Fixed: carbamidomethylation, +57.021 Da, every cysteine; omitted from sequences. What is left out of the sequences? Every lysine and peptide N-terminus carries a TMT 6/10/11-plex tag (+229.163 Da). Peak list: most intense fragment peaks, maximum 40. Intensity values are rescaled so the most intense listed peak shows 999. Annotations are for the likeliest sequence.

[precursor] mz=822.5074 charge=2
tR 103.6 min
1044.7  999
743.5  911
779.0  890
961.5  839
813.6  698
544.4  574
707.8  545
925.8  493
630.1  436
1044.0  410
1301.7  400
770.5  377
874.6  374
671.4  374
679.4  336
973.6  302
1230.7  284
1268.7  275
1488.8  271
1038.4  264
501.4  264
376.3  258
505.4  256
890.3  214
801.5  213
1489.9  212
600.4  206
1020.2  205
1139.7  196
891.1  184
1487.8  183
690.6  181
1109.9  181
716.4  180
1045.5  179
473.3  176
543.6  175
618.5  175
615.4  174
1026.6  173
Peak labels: y1 at 376.3, y2 at 505.4, y3 at 618.5, y5 at 874.6, y6 at 973.6, y7 at 1044.7, y9 at 1230.7, y10 at 1301.7, b3 at 501.4, b4 at 600.4, b5 at 671.4, b6 at 770.5, b8 at 1026.6, b9 at 1139.7, b10 at 1268.7, a3 at 473.3, parent-H2O^2 at 813.6, y7 iso1 at 1045.5
Possible peptides:
* IASVAVQQIEK (99%)
Modified residues: only the fixed ones
Mass error: -1.3 ppm
Bonds covered: 9 of 10
Protein: FAST kinase domain-containing protein 1, mitochondrial (FASTKD1, Q53R41)
Position in protein: 557-567
Stretches of unproven order: none

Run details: organism=Homo sapiens. Digestion of the proteins employed trypsin. Setup: Orbitrap Fusion Lumos, CID. Low-resolution MS/MS; allow 0.5 m/z on fragment masses.